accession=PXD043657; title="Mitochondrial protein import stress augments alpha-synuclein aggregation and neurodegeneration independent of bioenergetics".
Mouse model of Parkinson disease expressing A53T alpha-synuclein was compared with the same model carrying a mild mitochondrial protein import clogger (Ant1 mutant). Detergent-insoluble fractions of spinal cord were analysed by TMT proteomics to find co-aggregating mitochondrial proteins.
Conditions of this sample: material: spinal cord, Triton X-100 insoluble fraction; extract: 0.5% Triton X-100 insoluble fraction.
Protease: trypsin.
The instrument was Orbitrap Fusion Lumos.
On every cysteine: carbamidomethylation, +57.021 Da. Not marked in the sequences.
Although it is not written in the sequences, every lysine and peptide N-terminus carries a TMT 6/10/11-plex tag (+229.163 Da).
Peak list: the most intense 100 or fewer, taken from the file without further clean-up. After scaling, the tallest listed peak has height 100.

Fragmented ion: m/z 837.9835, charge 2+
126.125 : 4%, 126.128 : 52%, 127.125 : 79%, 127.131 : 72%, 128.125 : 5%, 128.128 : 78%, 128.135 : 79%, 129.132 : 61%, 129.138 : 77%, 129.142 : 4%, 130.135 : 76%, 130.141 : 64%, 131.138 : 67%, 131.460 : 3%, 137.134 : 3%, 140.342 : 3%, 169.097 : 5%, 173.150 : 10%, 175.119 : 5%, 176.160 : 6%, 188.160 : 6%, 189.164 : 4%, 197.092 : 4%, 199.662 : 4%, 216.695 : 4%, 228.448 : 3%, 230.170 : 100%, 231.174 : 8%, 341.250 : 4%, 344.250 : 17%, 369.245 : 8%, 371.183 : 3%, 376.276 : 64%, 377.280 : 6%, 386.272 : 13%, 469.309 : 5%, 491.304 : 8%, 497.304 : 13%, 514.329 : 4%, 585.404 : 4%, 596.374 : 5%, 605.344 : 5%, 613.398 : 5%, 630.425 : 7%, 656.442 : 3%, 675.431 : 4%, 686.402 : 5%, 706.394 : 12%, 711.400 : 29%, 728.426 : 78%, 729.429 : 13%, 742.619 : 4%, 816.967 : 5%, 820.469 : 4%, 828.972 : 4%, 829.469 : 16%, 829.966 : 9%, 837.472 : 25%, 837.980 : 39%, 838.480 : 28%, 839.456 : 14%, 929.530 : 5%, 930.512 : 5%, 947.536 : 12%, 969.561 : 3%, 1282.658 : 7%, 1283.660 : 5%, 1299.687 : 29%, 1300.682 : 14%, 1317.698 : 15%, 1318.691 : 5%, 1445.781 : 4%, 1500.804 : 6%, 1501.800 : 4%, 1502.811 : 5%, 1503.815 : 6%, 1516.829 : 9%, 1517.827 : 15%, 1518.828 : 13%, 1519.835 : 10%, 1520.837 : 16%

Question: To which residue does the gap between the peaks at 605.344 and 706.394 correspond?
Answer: Gap: 101.050 | Match: threonine (T) | Residue mass: 101.048

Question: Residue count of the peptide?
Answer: 10 residues.

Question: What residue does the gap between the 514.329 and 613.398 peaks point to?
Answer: The residue matching the gap of 99.069 is valine (V), residue mass 99.068.

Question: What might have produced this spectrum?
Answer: RQVDQLTNDK
Posterior probability: 99%

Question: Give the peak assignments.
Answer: 376.276 -> y1 +K | 491.304 -> y2 +D | 605.344 -> y3 +N | 706.394 -> y4 +T | 947.536 -> y6 +QL | 386.272 -> b1 +R | 514.329 -> b2 +Q | 613.398 -> b3 +V | 728.426 -> b4 +D | 969.561 -> b6 +QL | 1299.687 -> b9 +TND | 929.530 -> y6-H2O | 930.512 -> y6-NH3 | 497.304 -> b2-NH3 | 596.374 -> b3-NH3 | 711.400 -> b4-NH3 | 1282.658 -> b9-NH3 | 585.404 -> a3 | 828.972 -> p-H2O++ | 829.469 -> p-NH3++ | 837.980 -> p++ | 230.170 -> intact tag | 126.125 -> reporter ion | 126.128 -> reporter ion | 127.125 -> reporter ion | 127.131 -> reporter ion | 128.125 -> reporter ion | 128.128 -> reporter ion | 128.135 -> reporter ion | 129.132 -> reporter ion | 129.138 -> reporter ion | 129.142 -> reporter ion | 130.135 -> reporter ion | 130.141 -> reporter ion | 131.138 -> reporter ion | 231.174 -> intact tag isotope | 377.280 -> y1 isotope | 729.429 -> b4 isotope | 829.966 -> p-NH3++ isotope | 838.480 -> p++ isotope | 1283.660 -> b9-NH3 isotope | 1300.682 -> b9 isotope